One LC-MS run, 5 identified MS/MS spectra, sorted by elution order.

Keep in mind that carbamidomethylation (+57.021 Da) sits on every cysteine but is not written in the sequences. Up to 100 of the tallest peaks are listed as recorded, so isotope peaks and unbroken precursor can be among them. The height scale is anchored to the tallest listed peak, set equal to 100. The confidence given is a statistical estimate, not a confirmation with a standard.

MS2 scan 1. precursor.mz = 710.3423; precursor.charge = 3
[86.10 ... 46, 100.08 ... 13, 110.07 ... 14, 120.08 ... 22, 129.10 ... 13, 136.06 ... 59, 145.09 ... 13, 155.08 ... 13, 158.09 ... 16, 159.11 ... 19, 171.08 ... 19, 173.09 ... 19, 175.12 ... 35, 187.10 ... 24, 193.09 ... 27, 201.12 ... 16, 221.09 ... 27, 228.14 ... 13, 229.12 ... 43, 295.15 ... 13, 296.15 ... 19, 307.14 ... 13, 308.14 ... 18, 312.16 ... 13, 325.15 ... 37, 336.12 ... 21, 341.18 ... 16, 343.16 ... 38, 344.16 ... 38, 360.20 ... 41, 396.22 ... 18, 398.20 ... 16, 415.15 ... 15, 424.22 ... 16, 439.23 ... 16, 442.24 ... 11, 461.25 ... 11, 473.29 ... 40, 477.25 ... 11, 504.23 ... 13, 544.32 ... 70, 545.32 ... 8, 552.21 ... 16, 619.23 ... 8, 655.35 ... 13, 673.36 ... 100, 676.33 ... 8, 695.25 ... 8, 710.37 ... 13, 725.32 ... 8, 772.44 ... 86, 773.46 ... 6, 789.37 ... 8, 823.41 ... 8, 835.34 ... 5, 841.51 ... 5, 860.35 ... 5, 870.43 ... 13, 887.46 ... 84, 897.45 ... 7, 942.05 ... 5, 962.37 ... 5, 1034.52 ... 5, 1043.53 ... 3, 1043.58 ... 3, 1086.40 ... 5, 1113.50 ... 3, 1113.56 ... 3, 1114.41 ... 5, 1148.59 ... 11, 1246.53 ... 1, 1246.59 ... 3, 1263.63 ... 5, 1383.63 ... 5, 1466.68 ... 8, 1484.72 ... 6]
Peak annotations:
| m/z | ion |
|---|---|
| 86.10 | immonium L/I |
| 120.08 | immonium F |
| 155.08 | b2-H2O |
| 158.09 | y1-NH3 |
| 159.11 | internal VS-CO |
| 173.09 | b2 |
| 175.12 | y1 |
| 187.10 | internal VS |
| 193.09 | internal GY-CO |
| 221.09 | internal GY |
| 228.14 | internal LN |
| 229.12 | internal VE |
| 336.12 | internal GYD |
| 343.16 | b4-H2O |
| 360.20 | y3 |
| 442.24 | b5-H2O |
| 473.29 | y4 |
| 544.32 | y5 |
| 545.32 | y5 iso1 |
| 655.35 | y6-H2O |
| 673.36 | y6 |
| 772.44 | y7 |
| 870.43 | y8-NH3 |
| 887.46 | y8 |
| 1034.52 | y9 |
| 1148.59 | y10 |
| 1246.59 | y11-NH3 |
| 1263.63 | y11 |
| 1466.68 | y13-NH3 |
Match: ATSTVSVGYDNFDVEALNAR
Assignment confidence: 0.99
Cleavages seen: 11 of 19 | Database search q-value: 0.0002 | Residues the ladder does not order: A1-T2, S3-Y9, N18-A19

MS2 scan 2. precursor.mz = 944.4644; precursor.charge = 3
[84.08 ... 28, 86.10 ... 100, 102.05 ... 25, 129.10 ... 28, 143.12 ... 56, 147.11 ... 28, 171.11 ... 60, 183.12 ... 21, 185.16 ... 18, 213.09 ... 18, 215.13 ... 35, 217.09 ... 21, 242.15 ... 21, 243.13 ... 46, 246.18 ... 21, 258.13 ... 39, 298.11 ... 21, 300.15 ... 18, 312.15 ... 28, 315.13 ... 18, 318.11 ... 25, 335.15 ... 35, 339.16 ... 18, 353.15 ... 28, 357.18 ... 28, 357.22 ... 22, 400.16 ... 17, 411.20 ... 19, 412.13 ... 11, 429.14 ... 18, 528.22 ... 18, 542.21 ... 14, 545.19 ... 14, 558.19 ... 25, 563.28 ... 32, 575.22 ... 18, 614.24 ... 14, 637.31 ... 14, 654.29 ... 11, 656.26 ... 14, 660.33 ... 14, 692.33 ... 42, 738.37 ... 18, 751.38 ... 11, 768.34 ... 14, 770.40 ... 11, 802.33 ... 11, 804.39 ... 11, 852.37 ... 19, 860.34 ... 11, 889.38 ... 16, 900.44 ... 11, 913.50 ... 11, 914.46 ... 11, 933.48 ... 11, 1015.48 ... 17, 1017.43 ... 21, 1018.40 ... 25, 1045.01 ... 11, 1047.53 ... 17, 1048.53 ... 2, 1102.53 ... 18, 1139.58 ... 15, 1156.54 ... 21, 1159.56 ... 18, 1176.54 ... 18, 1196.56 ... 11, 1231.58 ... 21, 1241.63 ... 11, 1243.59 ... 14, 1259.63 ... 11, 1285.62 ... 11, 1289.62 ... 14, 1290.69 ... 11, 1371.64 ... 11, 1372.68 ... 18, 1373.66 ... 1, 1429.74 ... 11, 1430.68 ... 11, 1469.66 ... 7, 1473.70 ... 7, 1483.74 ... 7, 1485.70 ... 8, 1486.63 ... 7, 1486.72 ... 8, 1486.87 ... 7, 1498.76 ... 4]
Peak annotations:
| m/z | ion |
|---|---|
| 84.08 | immonium K-NH3 |
| 86.10 | immonium L/I |
| 102.05 | immonium E |
| 129.10 | y1-H2O |
| 143.12 | a2 |
| 147.11 | y1 |
| 171.11 | b2 |
| 246.18 | y2 |
| 315.13 | internal QEG |
| 318.11 | internal EGM |
| 357.18 | internal AER |
| 357.22 | y3-H2O |
| 563.28 | y5 |
| 692.33 | y6 |
| 933.48 | y8 |
| 1045.01 | y18++ |
| 1047.53 | y9 |
| 1048.53 | y9 iso1 |
| 1159.56 | y10-NH3 |
| 1176.54 | y10 |
| 1289.62 | y11 |
| 1371.64 | y24-H2O++ |
Match: AVIESENSAERDQLLENLQEGMEVK
Assignment confidence: 0.90
Cleavages seen: 10 of 24 | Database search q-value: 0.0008 | Residues the ladder does not order: A1-V2, I3-N7, S8-L14, L18-Q19, G21-E23

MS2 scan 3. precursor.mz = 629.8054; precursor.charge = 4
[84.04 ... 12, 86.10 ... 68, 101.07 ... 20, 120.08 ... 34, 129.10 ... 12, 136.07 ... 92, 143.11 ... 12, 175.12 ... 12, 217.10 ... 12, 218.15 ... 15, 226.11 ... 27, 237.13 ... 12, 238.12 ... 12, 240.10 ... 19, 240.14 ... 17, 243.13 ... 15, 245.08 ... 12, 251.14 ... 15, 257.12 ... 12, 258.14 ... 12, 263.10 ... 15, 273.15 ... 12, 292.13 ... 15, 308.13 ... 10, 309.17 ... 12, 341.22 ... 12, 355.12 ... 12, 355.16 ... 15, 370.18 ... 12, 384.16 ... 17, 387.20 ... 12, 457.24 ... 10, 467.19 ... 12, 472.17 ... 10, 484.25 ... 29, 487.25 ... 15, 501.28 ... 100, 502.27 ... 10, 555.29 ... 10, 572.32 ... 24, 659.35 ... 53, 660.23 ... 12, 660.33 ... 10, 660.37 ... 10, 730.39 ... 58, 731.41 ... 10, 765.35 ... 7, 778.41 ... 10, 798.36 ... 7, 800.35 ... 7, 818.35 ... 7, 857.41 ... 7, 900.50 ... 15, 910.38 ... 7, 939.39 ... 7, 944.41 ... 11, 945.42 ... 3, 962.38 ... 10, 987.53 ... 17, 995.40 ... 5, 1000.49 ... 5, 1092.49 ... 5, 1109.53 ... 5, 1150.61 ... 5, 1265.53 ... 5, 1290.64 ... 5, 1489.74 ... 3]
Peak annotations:
| m/z | ion |
|---|---|
| 84.04 | immonium E-H2O |
| 86.10 | immonium L/I |
| 101.07 | immonium Q |
| 120.08 | immonium F |
| 143.11 | a2 |
| 175.12 | y1 |
| 245.08 | internal DE |
| 251.14 | y4++ |
| 292.13 | internal SGF |
| 387.20 | y3-NH3 |
| 484.25 | y4-NH3 |
| 501.28 | y4 |
| 555.29 | y5-NH3 |
| 572.32 | y5 |
| 659.35 | y6 |
| 730.39 | y7 |
| 800.35 | b7-H2O |
| 818.35 | b7 |
| 900.50 | y9 |
| 944.41 | b9-H2O |
| 945.42 | b9-NH3 |
| 987.53 | y10 |
| 1092.49 | b10-NH3 |
| 1109.53 | b10 |
| 1150.61 | y11 |
| 1265.53 | b12 |
| 1290.64 | y13-H2O |
Match: GLFDEQQSGFVGTYSGIASAPQTR
Assignment confidence: 0.90
Cleavages seen: 11 of 23 | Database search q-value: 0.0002 | Residues the ladder does not order: G1-Q7, S8-F10, V11-G12, G16-I17, P21-T23

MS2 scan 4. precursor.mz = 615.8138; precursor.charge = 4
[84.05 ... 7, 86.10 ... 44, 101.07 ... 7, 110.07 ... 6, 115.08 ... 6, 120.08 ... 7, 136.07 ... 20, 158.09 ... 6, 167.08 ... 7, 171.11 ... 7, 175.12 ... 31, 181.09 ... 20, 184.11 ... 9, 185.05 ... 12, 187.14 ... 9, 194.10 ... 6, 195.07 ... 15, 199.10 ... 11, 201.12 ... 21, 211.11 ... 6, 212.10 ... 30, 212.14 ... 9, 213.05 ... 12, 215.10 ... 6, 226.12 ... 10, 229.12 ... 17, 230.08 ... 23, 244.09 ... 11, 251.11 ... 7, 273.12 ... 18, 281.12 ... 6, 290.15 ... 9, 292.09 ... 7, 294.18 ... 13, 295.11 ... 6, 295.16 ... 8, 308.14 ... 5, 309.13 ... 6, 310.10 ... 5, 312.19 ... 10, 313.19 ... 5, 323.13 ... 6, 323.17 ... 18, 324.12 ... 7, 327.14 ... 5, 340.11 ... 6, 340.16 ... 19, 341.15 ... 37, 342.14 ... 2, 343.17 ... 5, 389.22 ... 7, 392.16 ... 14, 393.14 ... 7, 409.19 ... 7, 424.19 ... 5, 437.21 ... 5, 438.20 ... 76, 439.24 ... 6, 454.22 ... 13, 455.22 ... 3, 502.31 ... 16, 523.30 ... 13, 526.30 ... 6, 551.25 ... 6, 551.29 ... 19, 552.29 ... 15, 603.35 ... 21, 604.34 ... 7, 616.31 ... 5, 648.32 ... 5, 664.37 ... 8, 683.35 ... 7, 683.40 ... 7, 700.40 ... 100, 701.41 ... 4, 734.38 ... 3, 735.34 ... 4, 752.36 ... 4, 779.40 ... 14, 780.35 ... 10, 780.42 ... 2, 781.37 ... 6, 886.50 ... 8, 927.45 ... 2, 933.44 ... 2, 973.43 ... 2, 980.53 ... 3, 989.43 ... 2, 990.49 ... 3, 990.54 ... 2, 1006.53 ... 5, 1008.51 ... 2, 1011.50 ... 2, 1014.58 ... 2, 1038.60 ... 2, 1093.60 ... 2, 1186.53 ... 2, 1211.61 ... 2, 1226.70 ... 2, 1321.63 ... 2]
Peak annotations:
| m/z | ion |
|---|---|
| 86.10 | immonium L/I |
| 101.07 | immonium Q |
| 158.09 | y1-NH3 |
| 175.12 | y1 |
| 213.05 | b2-NH3 |
| 230.08 | b2 |
| 273.12 | y2-NH3 |
| 290.15 | y2 |
| 294.18 | internal PTL-H2O |
| 309.13 | b3-H2O |
| 310.10 | b3-NH3 |
| 312.19 | internal PTL |
| 313.19 | internal PTL iso1 |
| 323.17 | internal PPQ |
| 327.14 | b3 |
| 340.16 | internal PNQ |
| 341.15 | internal PQD |
| 342.14 | internal PQD iso1 |
| 343.17 | internal DLN |
| 389.22 | y3 |
| 424.19 | b4 |
| 437.21 | internal NPPQ |
| 438.20 | internal PPQD |
| 502.31 | y4 |
| 551.29 | internal PPQDL |
| 603.35 | y5 |
| 604.34 | y11-H2O++ |
| 664.37 | internal PPQDLI |
| 683.40 | y6-NH3 |
| 700.40 | y6 |
| 701.41 | y6 iso1 |
| 752.36 | a7 |
| 780.35 | b7 |
| 886.50 | y8 |
| 990.49 | b9-H2O |
| 1008.51 | b9 |
| 1014.58 | y9 |
Match: DNPPQDLIDLNPNQSVPTLVDR
Assignment confidence: 0.99
Cleavages seen: 13 of 21 | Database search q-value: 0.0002 | Residues the ladder does not order: D1-N2, Q5-L7, I8-D9, L10-N13, S15-V16

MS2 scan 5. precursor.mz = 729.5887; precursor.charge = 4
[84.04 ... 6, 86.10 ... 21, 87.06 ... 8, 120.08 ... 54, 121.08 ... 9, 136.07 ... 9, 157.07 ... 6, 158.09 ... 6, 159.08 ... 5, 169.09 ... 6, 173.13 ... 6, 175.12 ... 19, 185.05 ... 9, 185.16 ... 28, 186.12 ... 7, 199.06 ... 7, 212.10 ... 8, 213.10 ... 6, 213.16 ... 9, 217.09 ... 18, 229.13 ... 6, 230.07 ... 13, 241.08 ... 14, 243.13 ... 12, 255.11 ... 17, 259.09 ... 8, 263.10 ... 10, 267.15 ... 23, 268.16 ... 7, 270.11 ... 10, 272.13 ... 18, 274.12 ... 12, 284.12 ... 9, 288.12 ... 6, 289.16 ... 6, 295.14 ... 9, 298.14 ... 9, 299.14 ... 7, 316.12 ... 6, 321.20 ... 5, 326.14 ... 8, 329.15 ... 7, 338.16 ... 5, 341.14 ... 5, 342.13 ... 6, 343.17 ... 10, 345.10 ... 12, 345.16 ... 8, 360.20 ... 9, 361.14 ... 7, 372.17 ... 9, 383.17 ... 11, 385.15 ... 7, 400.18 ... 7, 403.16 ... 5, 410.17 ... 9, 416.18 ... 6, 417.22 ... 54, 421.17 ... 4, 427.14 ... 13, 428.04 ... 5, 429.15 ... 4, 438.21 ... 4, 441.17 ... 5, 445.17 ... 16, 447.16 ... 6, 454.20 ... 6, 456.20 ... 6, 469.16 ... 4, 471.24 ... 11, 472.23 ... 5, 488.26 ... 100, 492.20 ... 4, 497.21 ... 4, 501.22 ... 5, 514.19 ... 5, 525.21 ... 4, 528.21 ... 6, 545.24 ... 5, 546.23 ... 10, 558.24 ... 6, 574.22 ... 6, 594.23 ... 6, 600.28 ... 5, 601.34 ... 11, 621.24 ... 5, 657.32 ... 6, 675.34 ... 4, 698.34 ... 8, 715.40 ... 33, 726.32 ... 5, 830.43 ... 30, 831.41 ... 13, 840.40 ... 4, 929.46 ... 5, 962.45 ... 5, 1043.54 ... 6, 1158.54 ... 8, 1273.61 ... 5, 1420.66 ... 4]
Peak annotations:
| m/z | ion |
|---|---|
| 84.04 | immonium E-H2O |
| 86.10 | immonium L/I |
| 87.06 | immonium N |
| 120.08 | immonium F |
| 121.08 | immonium F iso1 |
| 158.09 | y1-NH3 |
| 159.08 | internal SA |
| 175.12 | y1 |
| 185.16 | a2 |
| 213.16 | b2 |
| 230.07 | internal DN |
| 241.08 | internal EE-H2O |
| 259.09 | internal EE |
| 267.15 | internal FF-CO |
| 270.11 | internal ADT-H2O |
| 272.13 | y2-NH3 |
| 288.12 | internal ADT |
| 289.16 | y2 |
| 295.14 | internal FF |
| 316.12 | internal EEG |
| 329.15 | internal DNV |
| 343.17 | y3-NH3 |
| 345.10 | internal DDN |
| 360.20 | y3 |
| 372.17 | internal LEE |
| 400.18 | y4-NH3 |
| 410.17 | internal FFD |
| 417.22 | y4 |
| 421.17 | internal EGFS |
| 471.24 | b4 |
| 488.26 | y5 |
| 501.22 | internal LEEE |
| 525.21 | internal FFDD |
| 600.28 | b5 |
| 601.34 | y6 |
| 657.32 | b6 |
| 698.34 | y7-NH3 |
| 715.40 | y7 |
| 830.43 | y8 |
| 929.46 | y9 |
| 962.45 | b9 |
| 1043.54 | y10 |
| 1158.54 | y11 |
| 1273.61 | y12 |
| 1420.66 | y13 |
Match: VLEEEGFSAADTVFFDDNVDNIAGANR
Assignment confidence: 0.99
Cleavages seen: 18 of 26 | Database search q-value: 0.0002 | Residues the ladder does not order: V1-L2, F7-A9, A10-F14

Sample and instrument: Phosphoproteomic-style LC-MS/MS runs of what is probably Klebsiella pneumoniae, with peptides enriched by hydroxy acid-modified metal oxide chromatography (HAMMOC). Runs include enriched samples, a precipitate fraction and a magA-labelled sample set, each in duplicate. enzyme=trypsin.